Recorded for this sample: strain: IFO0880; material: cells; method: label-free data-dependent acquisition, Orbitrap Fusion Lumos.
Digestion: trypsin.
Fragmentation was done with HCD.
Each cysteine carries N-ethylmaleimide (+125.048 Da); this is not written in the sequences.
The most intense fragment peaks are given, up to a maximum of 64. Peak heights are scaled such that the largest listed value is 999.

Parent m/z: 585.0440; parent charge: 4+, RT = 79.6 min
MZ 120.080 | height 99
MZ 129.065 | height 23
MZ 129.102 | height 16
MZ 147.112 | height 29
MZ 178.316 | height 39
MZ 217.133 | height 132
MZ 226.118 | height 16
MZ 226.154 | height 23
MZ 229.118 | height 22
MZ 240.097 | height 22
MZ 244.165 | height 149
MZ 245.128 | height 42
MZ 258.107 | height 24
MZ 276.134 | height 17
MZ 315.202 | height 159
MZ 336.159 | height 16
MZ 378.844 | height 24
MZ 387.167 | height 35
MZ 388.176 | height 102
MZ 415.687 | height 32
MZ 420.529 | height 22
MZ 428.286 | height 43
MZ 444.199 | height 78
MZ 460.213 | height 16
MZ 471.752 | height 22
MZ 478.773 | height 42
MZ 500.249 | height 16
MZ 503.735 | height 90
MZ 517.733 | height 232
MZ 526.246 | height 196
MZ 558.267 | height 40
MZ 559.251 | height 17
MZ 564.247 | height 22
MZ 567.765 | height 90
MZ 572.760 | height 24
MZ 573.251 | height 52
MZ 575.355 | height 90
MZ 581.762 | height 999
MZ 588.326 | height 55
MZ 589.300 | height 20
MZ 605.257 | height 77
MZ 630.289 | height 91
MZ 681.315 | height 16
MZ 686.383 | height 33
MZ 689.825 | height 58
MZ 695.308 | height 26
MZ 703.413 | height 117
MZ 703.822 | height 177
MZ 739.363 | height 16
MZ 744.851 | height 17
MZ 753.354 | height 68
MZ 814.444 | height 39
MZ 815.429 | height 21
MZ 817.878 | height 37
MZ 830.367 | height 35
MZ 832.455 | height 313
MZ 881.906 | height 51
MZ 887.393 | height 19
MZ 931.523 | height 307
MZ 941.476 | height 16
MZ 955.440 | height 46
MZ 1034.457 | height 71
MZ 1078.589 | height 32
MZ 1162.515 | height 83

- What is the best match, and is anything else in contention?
  1. GHSHWPQGFQPFVEQFIAPK [secure]

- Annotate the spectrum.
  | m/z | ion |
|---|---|
| 147.112 | y1 |
| 244.165 | y2 |
| 315.202 | y3 |
| 428.286 | y4 |
| 575.355 | y5 |
| 703.413 | y6 |
| 832.455 | y7 |
| 931.523 | y8 |
| 1078.589 | y9 |
| 588.326 | y10(2+) |
| 605.257 | b5 |
| 830.367 | b7 |
| 415.687 | b7(2+) |
| 887.393 | b8 |
| 444.199 | b8(2+) |
| 1034.457 | b9 |
| 517.733 | b9(2+) |
| 1162.515 | b10 |
| 581.762 | b10(2+) |
| 388.176 | b10(3+) |
| 630.289 | b11(2+) |
| 420.529 | b11(3+) |
| 703.822 | b12(2+) |
| 753.354 | b13(2+) |
| 817.878 | b14(2+) |
| 881.906 | b15(2+) |
| 955.440 | b16(2+) |
| 129.102 | y1-H2O |
| 226.154 | y2-H2O |
| 686.383 | y6-NH3 |
| 814.444 | y7-H2O |
| 815.429 | y7-NH3 |
| 572.760 | b10-H2O(2+) |
| 573.251 | b10-NH3(2+) |
| 695.308 | b12-NH3(2+) |
| 217.133 | int PF-CO |
| 226.118 | int PQ |
| 229.118 | int VE |
| 240.097 | int EQ-H2O |
| 245.128 | int PF |
| 258.107 | int EQ |
| 276.134 | int FQ |
| 558.267 | int PQGFQ |
| 120.080 | imm. F |

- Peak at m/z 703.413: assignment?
  The peak at m/z 703.413 is y6: the last 6 residues (QFIAPK), charge 1+.

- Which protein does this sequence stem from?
  Phytanoyl-CoA dioxygenase (AAT19DRAFT_11964, A0A2T0AEV2, Rhodotorula toruloides), residues 337 to 356 (other genes whose proteins hold it: 2).